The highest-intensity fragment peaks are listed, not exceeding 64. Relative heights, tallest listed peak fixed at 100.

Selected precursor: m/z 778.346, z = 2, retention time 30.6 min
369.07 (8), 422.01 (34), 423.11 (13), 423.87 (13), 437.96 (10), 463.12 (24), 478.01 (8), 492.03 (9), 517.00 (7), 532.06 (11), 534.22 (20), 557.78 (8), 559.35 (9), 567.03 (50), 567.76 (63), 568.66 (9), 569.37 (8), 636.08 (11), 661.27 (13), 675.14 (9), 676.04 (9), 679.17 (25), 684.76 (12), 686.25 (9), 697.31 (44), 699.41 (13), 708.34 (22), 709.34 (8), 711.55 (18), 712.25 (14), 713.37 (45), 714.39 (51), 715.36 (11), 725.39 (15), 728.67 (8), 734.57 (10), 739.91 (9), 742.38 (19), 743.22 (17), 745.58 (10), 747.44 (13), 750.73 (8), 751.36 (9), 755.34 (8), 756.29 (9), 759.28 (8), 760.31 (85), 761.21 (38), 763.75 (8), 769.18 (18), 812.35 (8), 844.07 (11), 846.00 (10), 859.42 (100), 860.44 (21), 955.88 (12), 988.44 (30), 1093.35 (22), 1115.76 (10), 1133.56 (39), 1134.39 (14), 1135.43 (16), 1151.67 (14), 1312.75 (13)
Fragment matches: y4+ 463.12; y5+ 534.22; y8+ 859.42; y9+ 988.44; y10+ 1151.67; b6+ 697.31; b10+ 1093.35; y5-NH3+ 517.00; b6-H2O+ 679.17; parent-H2O++ 769.18; y8+ 13C 860.44
Candidates:
1) STSEYEPEVASSNR	99%
Calculated monoisotopic mass: 1554.6798 Da
Share of listed intensity explained: 26%
Bond coverage: 5 of 13
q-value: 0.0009
Precursor neutral mass: 1554.677 Da
Residues the ladder does not order: S1-E4, P7-V9, S11-R14

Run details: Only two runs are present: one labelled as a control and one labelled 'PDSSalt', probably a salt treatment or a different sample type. Peptides were produced with trypsin as the protease. Acquired with CID fragmentation. Expect fragment mass errors of up to 0.5 m/z.